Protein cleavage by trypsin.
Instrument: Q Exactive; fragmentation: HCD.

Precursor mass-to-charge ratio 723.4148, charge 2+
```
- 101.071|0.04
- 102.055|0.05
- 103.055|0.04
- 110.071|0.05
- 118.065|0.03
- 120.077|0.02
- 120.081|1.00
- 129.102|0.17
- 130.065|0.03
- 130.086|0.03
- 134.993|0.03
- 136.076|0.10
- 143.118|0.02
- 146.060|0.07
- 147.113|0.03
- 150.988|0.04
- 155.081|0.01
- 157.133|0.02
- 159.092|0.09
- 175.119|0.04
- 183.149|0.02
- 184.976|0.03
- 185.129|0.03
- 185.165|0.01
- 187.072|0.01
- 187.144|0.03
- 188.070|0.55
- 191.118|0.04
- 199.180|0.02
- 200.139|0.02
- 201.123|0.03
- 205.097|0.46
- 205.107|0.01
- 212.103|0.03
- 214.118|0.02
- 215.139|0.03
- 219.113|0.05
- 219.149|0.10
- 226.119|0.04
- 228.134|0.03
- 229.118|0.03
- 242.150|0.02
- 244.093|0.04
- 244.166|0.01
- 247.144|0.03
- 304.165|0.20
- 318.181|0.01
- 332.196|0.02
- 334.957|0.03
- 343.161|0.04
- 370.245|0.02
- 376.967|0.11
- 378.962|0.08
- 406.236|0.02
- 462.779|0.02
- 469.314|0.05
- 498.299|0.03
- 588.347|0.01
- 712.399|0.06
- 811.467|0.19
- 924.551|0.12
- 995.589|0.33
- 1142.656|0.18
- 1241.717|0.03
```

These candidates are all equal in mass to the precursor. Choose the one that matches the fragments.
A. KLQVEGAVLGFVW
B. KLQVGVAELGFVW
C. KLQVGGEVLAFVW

C

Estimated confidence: near certain
Peak assignments: y(1) at 205.10, y(2) at 304.17, b(3) at 370.25, b(4) at 469.31, b(7) at 712.40, b(8) at 811.47, b(8)²⁺ at 406.24, b(9) at 924.55, b(9)²⁺ at 462.78, b(10) at 995.59, b(10)²⁺ at 498.30, b(11) at 1142.66, b(12) at 1241.72, int. LA-CO at 157.13, int. LA at 185.13, int. GE at 187.07, int. AF-CO at 191.12, int. QV-CO at 200.14, int. EV-CO at 201.12, int. VGG at 214.12, int. AF at 219.11, int. FV-CO at 219.15, int. QV at 228.13, int. EV at 229.12, int. LQ at 242.15, int. GGE at 244.09, int. FV at 247.14, int. AFV at 318.18, int. LAF at 332.20, int. VGGE at 343.16, Q immonium at 101.07, E immonium at 102.06, F immonium at 120.08, W immonium at 159.09